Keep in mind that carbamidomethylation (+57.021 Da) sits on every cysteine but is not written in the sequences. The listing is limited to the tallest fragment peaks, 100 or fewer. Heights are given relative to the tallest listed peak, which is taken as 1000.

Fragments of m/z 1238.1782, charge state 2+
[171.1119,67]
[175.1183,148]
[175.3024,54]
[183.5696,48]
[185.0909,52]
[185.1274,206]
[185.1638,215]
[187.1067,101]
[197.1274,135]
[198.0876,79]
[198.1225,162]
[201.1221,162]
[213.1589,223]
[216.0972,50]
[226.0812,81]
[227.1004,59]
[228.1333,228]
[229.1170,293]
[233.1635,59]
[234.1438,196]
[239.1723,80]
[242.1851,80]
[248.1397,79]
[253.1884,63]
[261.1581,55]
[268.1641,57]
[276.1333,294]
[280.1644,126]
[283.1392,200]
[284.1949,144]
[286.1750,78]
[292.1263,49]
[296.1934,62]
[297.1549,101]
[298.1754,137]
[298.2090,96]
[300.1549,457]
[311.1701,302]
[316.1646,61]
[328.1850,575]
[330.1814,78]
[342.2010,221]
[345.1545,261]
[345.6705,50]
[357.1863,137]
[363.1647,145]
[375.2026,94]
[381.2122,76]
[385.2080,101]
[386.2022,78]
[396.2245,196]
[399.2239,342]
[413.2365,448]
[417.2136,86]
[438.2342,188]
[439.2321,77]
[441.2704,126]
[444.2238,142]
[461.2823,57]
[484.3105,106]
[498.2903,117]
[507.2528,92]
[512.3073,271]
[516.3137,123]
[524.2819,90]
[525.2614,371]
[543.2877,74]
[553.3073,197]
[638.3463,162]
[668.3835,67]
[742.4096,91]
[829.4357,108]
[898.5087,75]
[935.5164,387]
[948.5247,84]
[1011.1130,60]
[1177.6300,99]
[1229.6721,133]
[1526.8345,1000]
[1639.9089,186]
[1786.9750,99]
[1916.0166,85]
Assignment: FQSVVQFIPTVSTVLSPEIVER (good)
PTMs: none
Calculated mass: 2474.3421 Da
Precursor error: -0.1 ppm
Intensity explained: 30%
Bond coverage: 10 of 21
Annotated peaks: 1526.8345 = y_14, 276.1333 = b_2, 345.1545 = b_3-H2O, 342.2010 = EIV internal, 1639.9089 = y_15, 175.1183 = y_1, 363.1647 = b_3, 444.2238 = b_4-H2O, 298.1754 = PTV internal, 1229.6721 = y_11, 280.1644 = PTV-H2O internal, 516.3137 = y_4, 829.4357 = y_7, 385.2080 = PTVS internal, 1786.9750 = y_16, 375.2026 = VQF internal, 742.4096 = y_6, 248.1397 = a_2, 386.2022 = y_3-NH3, 286.1750 = SVV internal, 543.2877 = b_5-H2O, 268.1641 = SVV-H2O internal

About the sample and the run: Protein digestion was performed with trypsin. The peptide ions were fragmented by HCD.